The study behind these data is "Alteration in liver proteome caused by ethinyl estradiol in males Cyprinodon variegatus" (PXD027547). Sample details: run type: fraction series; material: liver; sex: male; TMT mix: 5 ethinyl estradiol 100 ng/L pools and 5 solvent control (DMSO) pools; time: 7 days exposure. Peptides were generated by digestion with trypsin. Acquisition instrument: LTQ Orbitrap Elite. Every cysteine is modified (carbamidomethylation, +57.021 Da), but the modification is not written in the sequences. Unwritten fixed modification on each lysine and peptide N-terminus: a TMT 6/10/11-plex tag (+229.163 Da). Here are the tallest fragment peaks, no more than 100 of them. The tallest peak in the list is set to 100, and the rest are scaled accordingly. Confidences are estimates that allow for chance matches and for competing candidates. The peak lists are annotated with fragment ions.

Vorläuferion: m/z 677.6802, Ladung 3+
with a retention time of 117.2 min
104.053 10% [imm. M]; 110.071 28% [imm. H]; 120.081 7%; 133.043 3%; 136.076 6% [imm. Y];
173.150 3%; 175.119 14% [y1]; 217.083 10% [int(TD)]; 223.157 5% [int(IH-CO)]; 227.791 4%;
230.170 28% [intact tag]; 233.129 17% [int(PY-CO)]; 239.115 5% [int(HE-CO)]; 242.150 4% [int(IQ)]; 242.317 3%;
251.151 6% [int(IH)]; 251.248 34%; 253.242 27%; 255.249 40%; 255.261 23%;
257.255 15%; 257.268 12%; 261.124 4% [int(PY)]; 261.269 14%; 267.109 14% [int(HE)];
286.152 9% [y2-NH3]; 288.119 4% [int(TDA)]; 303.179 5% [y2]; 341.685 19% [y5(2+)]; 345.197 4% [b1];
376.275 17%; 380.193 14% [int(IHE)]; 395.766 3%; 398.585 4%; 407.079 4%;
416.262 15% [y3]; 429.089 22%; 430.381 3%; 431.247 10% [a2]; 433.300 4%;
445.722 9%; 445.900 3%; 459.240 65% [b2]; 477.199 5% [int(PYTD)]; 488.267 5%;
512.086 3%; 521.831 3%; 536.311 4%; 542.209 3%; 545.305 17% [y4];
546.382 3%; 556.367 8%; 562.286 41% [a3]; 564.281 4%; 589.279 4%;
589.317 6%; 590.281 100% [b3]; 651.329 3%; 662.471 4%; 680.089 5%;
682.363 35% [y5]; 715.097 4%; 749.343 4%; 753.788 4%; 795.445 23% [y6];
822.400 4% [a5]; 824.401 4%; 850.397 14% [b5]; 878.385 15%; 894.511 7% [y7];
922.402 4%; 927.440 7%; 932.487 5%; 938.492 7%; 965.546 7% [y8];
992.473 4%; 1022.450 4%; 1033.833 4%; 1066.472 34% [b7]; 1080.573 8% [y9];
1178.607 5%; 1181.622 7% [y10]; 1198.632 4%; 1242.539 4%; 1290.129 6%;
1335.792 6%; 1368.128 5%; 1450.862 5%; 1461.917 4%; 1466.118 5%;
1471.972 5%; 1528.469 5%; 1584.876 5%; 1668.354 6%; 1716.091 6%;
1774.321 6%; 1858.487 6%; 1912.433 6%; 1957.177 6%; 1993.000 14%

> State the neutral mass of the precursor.
Take the m/z, subtract 1.00728, multiply what remains by 3, and you get 2030.019 Da.

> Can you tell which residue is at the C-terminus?
R = arginine.

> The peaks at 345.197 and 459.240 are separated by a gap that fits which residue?
Delta = 114.043; match: asparagine (N) (residue mass 114.043).

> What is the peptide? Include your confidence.
#1 DNMPYTDAVIHEIQR (0.99)
Probable second peptide in the scan: GSNTCELIFEDCK (3+), giving 376.28 = y1, 488.27 = b3, 589.32 = b4, 651.33 = y3, 749.34 = b5, 878.39 = b6, 927.44 = y5